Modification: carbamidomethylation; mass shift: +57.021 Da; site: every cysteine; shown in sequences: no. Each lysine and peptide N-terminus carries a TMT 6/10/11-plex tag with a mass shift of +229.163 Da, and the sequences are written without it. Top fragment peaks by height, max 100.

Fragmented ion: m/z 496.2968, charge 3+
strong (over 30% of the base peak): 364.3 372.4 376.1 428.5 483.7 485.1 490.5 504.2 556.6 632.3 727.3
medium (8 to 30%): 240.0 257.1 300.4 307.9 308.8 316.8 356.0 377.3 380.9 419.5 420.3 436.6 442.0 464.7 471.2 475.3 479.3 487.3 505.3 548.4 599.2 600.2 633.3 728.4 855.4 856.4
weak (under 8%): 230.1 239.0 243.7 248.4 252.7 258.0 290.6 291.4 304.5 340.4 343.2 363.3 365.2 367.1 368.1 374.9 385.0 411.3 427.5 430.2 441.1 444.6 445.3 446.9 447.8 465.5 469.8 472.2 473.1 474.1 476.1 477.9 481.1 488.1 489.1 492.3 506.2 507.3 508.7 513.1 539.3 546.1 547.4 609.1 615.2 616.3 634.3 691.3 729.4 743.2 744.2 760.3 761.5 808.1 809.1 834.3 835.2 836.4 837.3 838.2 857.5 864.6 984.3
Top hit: LQQQQQQK - confident, 99%
Elemental formula: C58[13C]8H113N17[15N]2O19 | Calculated monoisotopic mass: 1485.8669 Da | Error: +1.1 ppm | Intensity explained: 52% | Bonds covered: 7 of 7 | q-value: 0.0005 | Observed mass: 1485.869 Da | Stretches of unproven order: none
Labelled peaks:
y3^2+: 316.8
b1: 343.2
b4^2+: 364.3
y1: 376.1
y1 isotope: 377.3
y4^2+: 380.9
b5^2+: 428.5
b2: 471.2
b2 isotope: 472.2
parent-H2O^3+: 490.5
y2: 504.2
y2 isotope: 505.3
y6^2+: 508.7
b7^2+: 556.6
b3: 599.2
y3: 632.3
y3 isotope: 633.3
b4: 727.3
y4: 760.3
b5: 855.4

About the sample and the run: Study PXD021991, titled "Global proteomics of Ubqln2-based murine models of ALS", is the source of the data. Species listed for the study: Homo sapiens and Mus musculus. Conditions of this sample: material: hippocampus; tmt channels: Ubqln2 knockout and wild type littermates mixed; method: TMT10-plex SPS-MS3, Orbitrap Fusion; fraction: 8. Protein cleavage by trypsin. Fragmentation: CID. The fragment scans are low resolution (about ±0.5 m/z).